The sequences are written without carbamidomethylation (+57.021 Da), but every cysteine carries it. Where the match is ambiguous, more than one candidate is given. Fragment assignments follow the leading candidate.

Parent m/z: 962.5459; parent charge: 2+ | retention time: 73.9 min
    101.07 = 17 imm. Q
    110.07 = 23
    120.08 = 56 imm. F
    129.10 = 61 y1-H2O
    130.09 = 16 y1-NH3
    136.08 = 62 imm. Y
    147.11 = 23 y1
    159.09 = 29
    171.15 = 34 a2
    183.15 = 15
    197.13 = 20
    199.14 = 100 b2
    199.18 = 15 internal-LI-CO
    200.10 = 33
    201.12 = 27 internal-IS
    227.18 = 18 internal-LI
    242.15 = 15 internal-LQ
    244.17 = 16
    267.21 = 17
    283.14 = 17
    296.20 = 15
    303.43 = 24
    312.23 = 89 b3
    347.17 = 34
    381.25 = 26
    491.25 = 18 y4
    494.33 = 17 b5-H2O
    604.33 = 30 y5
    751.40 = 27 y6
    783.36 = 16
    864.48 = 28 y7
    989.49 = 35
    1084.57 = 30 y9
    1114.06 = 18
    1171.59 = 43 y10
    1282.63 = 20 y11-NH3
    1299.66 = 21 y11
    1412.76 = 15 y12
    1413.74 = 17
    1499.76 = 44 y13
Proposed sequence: VVLISLQSGYLFIQTDK (99%)
Mods: none; Formula: C90H146N20O26; Theoretical neutral mass: 1923.0717 Da; Precursor error: +2.9 ppm; Cleavages seen: 12 of 16; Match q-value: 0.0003; Source protein: Complement C3 (C3, Q2UVX4); Position in protein: 119-135; Precursor neutral mass: 1923.077 Da

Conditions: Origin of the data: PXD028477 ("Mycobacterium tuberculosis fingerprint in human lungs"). The study covers Homo sapiens and Mycobacterium tuberculosis H37Rv. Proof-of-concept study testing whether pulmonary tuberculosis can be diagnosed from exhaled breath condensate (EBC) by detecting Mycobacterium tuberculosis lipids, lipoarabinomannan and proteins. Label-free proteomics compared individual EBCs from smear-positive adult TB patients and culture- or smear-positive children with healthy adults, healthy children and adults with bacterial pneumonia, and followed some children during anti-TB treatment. The sample: material: exhaled breath condensate; extract: total protein, trypsin digest. Protease: trypsin. Acquired on Q Exactive HF-X.